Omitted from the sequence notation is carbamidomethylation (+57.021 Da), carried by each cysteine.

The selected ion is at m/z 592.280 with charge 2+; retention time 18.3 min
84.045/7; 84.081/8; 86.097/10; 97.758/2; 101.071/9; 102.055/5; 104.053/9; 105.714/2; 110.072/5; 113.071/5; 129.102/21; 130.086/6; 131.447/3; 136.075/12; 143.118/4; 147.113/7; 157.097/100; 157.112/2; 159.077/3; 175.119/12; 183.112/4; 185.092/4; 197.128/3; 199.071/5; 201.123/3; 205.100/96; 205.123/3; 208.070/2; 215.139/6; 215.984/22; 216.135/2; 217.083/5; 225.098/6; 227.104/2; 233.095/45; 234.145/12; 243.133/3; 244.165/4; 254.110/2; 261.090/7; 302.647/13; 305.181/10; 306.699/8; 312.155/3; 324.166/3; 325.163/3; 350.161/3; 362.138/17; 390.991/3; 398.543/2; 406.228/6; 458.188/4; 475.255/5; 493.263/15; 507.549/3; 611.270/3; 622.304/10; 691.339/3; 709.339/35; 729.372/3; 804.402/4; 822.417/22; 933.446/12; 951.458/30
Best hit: TMELSESTASK, very high, 99%
Formula: C47H82N12O21S
Explained intensity: 64%
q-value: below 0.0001
Protein match: Tropomyosin 2 (tpm2, B8ZWJ6)
Ions assigned: 205.100 a2, 233.095 b2, 709.339 y7, 951.458 y9, 822.417 y8, 129.102 y1-H2O, 362.138 b3, 493.263 y5, 302.647 y6-H2O^2, 234.145 y2, 933.446 y9-H2O, 86.097 immonium L/I, 622.304 y6, 305.181 y3, 104.053 immonium M, 84.081 immonium K-NH3, 261.090 int(ME), 147.113 y1, 84.045 immonium E-H2O, 406.228 y4, 215.139 int(EL-CO), 130.086 y1-NH3, 102.055 immonium E, 475.255 y5-H2O, 217.083 int(SE), 199.071 int(SE-H2O), 183.112 int(LS-H2O), 804.402 y8-H2O, 159.077 int(AS), 243.133 int(EL), 201.123 int(LS), 216.135 y2-H2O

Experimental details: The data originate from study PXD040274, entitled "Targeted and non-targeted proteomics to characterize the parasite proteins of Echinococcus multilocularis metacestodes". In terms of species, the sample is from Echinococcus multilocularis. The sample: material: metacestode vesicle tissue; method: nanoLC C18, Q Exactive, data-dependent label-free. enzyme=trypsin. The fragmentation method was HCD.